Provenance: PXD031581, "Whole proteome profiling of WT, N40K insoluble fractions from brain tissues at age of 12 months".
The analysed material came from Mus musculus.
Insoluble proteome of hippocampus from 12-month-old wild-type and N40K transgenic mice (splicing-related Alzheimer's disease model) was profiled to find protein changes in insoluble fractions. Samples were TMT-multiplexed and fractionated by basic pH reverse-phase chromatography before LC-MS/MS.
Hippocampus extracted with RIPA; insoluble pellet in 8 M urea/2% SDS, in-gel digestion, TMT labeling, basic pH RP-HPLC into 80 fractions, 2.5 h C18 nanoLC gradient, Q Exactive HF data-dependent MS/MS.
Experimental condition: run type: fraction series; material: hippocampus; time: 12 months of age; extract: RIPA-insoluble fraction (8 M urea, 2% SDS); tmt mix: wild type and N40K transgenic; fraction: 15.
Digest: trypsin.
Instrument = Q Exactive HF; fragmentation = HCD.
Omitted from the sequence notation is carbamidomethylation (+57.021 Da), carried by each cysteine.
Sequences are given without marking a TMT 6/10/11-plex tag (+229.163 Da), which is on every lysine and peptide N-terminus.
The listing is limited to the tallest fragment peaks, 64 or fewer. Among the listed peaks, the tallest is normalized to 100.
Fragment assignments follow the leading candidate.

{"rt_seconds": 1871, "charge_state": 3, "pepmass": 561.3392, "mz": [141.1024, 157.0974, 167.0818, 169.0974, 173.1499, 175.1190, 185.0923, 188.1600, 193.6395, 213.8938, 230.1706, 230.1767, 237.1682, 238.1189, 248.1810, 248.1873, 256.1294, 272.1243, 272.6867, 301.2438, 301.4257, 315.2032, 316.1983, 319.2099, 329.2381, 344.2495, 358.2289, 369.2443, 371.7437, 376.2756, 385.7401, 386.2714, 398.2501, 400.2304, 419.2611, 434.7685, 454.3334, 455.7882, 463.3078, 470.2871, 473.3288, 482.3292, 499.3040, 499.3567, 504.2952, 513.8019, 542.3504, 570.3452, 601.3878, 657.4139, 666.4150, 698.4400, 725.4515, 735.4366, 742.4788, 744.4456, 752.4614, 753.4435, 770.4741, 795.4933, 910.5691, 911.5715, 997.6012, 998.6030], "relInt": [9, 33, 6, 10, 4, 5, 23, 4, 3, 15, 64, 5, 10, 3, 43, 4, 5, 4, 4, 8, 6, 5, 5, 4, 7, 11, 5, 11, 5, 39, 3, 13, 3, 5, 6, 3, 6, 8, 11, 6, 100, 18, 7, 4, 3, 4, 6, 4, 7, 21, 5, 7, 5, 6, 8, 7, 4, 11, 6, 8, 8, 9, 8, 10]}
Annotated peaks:
mz,ion
376.2756,y1
473.3288,y2
237.1682,y2++
657.4139,y4
744.4456,y5
386.2714,b1
193.6395,b1++
499.3567,b2
770.4741,b5
385.7401,b5++
542.3504,y3-H2O
482.3292,b2-NH3
666.4150,b4-NH3
752.4614,b5-H2O
753.4435,b5-NH3
504.2952,b8-H2O++
742.4788,a5
238.1189,int(SPA-H2O)
256.1294,int(SPA)
272.1243,int(PSS)
230.1706,intact tag
Assignment: RLPSSPASPSPK
Assignment confidence: 0.99
Mods: only the fixed ones
Share of listed intensity explained: 48%
Protein's organism: Mus musculus
Neutral mass: 1680.996 Da
Residues the ladder does not order: P3-S5, P6-A7, P9-S10